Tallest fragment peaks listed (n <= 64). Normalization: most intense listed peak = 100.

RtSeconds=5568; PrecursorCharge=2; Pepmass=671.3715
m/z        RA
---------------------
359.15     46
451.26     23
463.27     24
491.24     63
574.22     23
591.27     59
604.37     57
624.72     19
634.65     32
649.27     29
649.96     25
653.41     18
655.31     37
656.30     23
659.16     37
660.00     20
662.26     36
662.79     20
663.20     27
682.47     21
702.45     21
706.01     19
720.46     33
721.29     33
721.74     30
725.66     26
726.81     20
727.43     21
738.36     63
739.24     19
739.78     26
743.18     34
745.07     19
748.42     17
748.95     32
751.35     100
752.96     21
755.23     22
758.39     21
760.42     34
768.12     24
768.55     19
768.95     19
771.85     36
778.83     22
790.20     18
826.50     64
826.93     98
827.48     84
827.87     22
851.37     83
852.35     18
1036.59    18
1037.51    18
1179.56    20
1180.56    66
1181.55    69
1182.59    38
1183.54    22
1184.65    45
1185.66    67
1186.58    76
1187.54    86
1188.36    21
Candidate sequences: {"(tmtpro)-WLFPTSMR": "95%"}
PTMs: a TMTpro tag on the N-terminus; Molecular formula: C57[13C]7H97N13[15N]2O14S; Precursor error: +3.6 ppm; Share of listed intensity explained: 24%; Measured neutral mass: 1340.728 Da
Fragment matches: 463.27 -> a1; 491.24 -> b1; 574.22 -> y5-NH3; 591.27 -> y5; 604.37 -> b2; 662.26 -> precursor-H2O 2+; 738.36 -> y6; 739.24 -> y6 isotope; 751.35 -> b3; 851.37 -> y7; 852.35 -> y7 isotope; 1036.59 -> b6

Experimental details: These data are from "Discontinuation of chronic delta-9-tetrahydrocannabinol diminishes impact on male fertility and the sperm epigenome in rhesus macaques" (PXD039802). Source species: Macaca mulatta. Experimental condition: run type: fraction series; material: seminal fluid; mixed conditions: pre-THC, moderate THC, heavy THC and post-discontinuation samples plus pooled reference. The proteins had been digested by trypsin. Instrument: Orbitrap Fusion. Fragment masses are of low resolution, good to about 0.5 m/z.